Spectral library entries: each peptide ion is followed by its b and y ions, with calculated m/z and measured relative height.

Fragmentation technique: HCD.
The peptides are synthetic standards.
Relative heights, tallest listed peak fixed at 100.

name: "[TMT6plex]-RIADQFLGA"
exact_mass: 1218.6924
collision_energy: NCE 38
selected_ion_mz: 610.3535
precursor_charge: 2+
masses: [147.076, 260.160, 343.213, 386.271, 407.243, 480.777, 537.319, 565.830, 570.393, 685.419, 813.478, 960.546, 1073.630]
heights: [11, 5, 100, 3, 60, 69, 30, 16, 1, 26, 21, 17, 2]
annotation: ["y2", "y3", "b4^2", "b1", "b5^2", "b6^2", "b7^2", "b8^2", "b3", "b4", "b5", "b6", "b7"]

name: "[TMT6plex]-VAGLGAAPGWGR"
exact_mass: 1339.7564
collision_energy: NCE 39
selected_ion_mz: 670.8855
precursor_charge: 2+
masses: [175.119, 232.140, 329.239, 400.276, 418.220, 457.297, 475.241, 570.381, 572.294, 627.403, 643.331, 698.440, 714.368, 769.477, 771.390, 884.474, 923.551, 941.495, 1012.532, 1166.652]
heights: [48, 13, 100, 37, 5, 31, 3, 16, 28, 25, 7, 39, 5, 36, 16, 5, 7, 18, 37, 4]
annotation: ["y1", "y2", "b1", "b2", "y3", "b3", "y4", "b4", "y5", "b5", "y6", "b6", "y7", "b7", "y8", "y9", "b9", "y10", "y11", "b11"]

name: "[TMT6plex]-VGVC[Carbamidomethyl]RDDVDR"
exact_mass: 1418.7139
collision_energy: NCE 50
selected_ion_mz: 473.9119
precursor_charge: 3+
masses: [175.119, 290.146, 329.239, 386.260, 389.214, 401.234, 458.747, 485.328, 504.241, 516.261, 546.249, 619.268, 645.359]
heights: [100, 9, 27, 67, 27, 1, 4, 18, 13, 8, 1, 8, 2]
annotation: ["y1", "y2", "b1", "b2", "y3", "b5^2", "b6^2", "b3", "y4", "b7^2", "y9^2", "y5", "b4"]

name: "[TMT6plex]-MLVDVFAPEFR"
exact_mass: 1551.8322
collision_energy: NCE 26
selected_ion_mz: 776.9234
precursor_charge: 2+
masses: [175.119, 322.187, 361.211, 474.295, 548.283, 573.363, 619.320, 688.390, 766.388, 787.459, 865.457, 934.527, 980.484, 1005.564, 1079.552, 1192.636, 1231.659, 1378.728]
heights: [18, 96, 38, 30, 16, 26, 10, 100, 18, 23, 87, 23, 26, 48, 23, 28, 46, 7]
annotation: ["y1", "y2", "b1", "b2", "y4", "b3", "y5", "b4", "y6", "b5", "y7", "b6", "y8", "b7", "y9", "y10", "b9", "b10"]

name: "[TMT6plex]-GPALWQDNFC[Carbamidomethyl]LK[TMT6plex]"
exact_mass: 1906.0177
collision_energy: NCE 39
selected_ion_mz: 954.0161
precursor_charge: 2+
masses: [287.192, 376.276, 384.244, 455.282, 489.360, 568.366, 649.390, 754.445, 796.459, 882.503, 910.502, 997.530, 1025.529, 1111.573, 1153.587, 1258.642, 1339.667, 1418.672, 1452.751, 1531.756, 1620.841]
heights: [45, 86, 9, 94, 33, 100, 39, 37, 23, 25, 48, 44, 25, 23, 23, 12, 22, 9, 5, 4, 5]
annotation: ["b1", "y1", "b2", "b3", "y2", "b4", "y3", "b5", "y4", "b6", "y5", "b7", "y6", "b8", "y7", "b9", "y8", "b10", "y9", "b11", "y11"]

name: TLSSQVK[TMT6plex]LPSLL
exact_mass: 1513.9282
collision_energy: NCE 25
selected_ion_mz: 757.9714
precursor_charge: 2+
masses: [215.139, 245.186, 302.171, 429.271, 487.298, 542.355, 543.840, 563.873, 616.330, 635.882, 650.906, 692.424, 899.613, 973.588, 998.681, 1086.672, 1126.740, 1300.804]
heights: [17, 6, 5, 100, 15, 25, 12, 4, 5, 19, 12, 26, 48, 26, 18, 90, 9, 9]
annotation: ["b2", "y2", "b3", "y4", "b7^2", "y5", "b8^2", "y8^2", "b6", "b10^2", "y10^2", "b11^2", "y6", "b7", "y7", "b8", "y8", "y10"]

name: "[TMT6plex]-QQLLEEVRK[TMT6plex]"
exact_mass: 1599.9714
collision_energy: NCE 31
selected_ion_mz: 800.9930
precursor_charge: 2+
masses: [358.229, 376.276, 380.748, 486.287, 532.377, 599.371, 613.359, 631.445, 712.456, 841.498, 889.530, 970.541, 1002.615, 1069.609, 1115.699, 1225.710, 1243.757]
heights: [61, 100, 3, 41, 11, 36, 28, 88, 31, 44, 26, 72, 34, 15, 32, 41, 61]
annotation: ["b1", "y1", "y4^2", "b2", "y2", "b3", "b8^2", "y3", "b4", "b5", "y5", "b6", "y6", "b7", "y7", "b8", "y8"]

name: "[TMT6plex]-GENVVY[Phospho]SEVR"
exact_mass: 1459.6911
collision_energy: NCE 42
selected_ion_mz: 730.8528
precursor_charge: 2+
masses: [175.119, 274.187, 287.192, 403.230, 416.234, 490.262, 530.277, 629.346, 728.414, 733.292, 832.360, 931.428, 971.444, 1045.471, 1058.476, 1174.514, 1187.518, 1286.587]
heights: [100, 98, 18, 6, 25, 7, 51, 59, 35, 6, 5, 4, 7, 4, 3, 1, 5, 6]
annotation: ["y1", "y2", "b1", "y3", "b2", "y4", "b3", "b4", "b5", "y5", "y6", "y7", "b6", "y8", "b7", "y9", "b8", "b9"]

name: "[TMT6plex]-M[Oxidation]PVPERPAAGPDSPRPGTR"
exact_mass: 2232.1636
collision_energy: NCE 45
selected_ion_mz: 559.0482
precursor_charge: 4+
masses: [175.119, 215.624, 276.167, 293.675, 333.188, 342.201, 377.206, 385.717, 426.890, 430.241, 478.924, 491.757, 520.268, 554.289, 555.786, 573.327, 587.311, 591.305, 619.662, 626.339, 639.831, 683.395, 770.427, 824.422, 928.990, 1039.528]
heights: [42, 4, 2, 3, 8, 11, 29, 100, 1, 90, 3, 3, 7, 7, 9, 5, 2, 9, 14, 3, 27, 2, 9, 2, 1, 1]
annotation: ["y1", "y4^2", "y2", "y5^2", "y3", "y6^2", "b1", "y7^2", "y13^3", "y4", "y14^3", "y9^2", "y10^2", "y16^3", "y11^2", "b3", "y17^3", "y12^2", "y18^3", "b10^2", "y13^2", "y6", "y7", "b14^2", "y18^2", "y10"]

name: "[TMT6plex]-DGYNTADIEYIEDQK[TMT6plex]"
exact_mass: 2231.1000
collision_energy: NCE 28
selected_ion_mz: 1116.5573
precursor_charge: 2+
masses: [345.197, 376.276, 402.219, 504.334, 565.282, 619.361, 679.325, 748.404, 780.373, 851.410, 861.488, 966.437, 1024.551, 1079.521, 1153.594, 1208.563, 1266.678, 1371.627, 1381.705, 1452.742, 1484.711, 1553.790, 1613.753, 1667.833, 1728.780]
heights: [27, 19, 5, 100, 14, 19, 13, 17, 13, 16, 14, 59, 21, 14, 14, 22, 32, 10, 12, 11, 7, 3, 4, 5, 17]
annotation: ["b1", "y1", "b2", "y2", "b3", "y3", "b4", "y4", "b5", "b6", "y5", "b7", "y6", "b8", "y7", "b9", "y8", "b10", "y9", "y10", "b11", "y11", "b12", "y12", "b13"]

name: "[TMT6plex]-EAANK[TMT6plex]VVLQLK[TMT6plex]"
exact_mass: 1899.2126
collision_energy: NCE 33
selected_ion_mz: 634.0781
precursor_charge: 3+
masses: [359.213, 376.276, 430.250, 486.798, 489.360, 501.287, 536.332, 585.866, 617.418, 642.408, 700.474, 706.437, 730.502, 735.992, 762.979, 771.511, 829.571, 928.639]
heights: [24, 38, 9, 33, 34, 6, 71, 100, 41, 71, 13, 47, 47, 14, 27, 31, 30, 7]
annotation: ["b1", "y1", "b2", "b5^2", "y2", "b3", "b6^2", "b7^2", "y3", "b8^2", "y8^2", "b9^2", "y4", "y9^2", "b10^2", "y10^2", "y5", "y6"]

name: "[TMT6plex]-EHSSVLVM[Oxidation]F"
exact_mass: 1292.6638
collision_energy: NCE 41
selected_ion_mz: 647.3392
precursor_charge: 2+
masses: [166.086, 313.122, 335.672, 359.213, 385.206, 441.748, 496.272, 583.304, 670.336, 769.404, 882.488, 981.557]
heights: [34, 26, 57, 26, 36, 7, 39, 30, 100, 97, 54, 7]
annotation: ["y1", "y2", "b4^2", "b1", "b5^2", "b6^2", "b2", "b3", "b4", "b5", "b6", "b7"]

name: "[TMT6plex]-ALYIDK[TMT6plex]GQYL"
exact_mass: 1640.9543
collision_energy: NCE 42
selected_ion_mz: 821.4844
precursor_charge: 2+
masses: [295.165, 301.207, 414.291, 577.355, 581.865, 610.376, 674.405, 690.439, 755.937, 805.466, 837.503, 952.530, 1065.614, 1228.677, 1341.762]
heights: [3, 100, 77, 56, 4, 5, 7, 14, 1, 34, 17, 8, 6, 4, 2]
annotation: ["y2", "b1", "b2", "b3", "b6^2", "b7^2", "b8^2", "b4", "b9^2", "b5", "y5", "y6", "y7", "y8", "y9"]

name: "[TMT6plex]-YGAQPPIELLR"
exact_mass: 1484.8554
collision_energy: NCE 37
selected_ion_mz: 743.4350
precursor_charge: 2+
masses: [175.119, 288.203, 393.234, 401.287, 450.255, 521.292, 530.330, 643.414, 649.351, 740.466, 746.403, 837.519, 956.540, 965.578, 1036.615, 1085.583, 1093.636, 1198.667, 1311.751]
heights: [64, 7, 23, 25, 20, 39, 5, 2, 100, 8, 4, 44, 4, 5, 5, 13, 22, 5, 7]
annotation: ["y1", "y2", "b1", "y3", "b2", "b3", "y4", "y5", "b4", "y6", "b5", "y7", "b7", "y8", "y9", "b8", "y10", "b9", "b10"]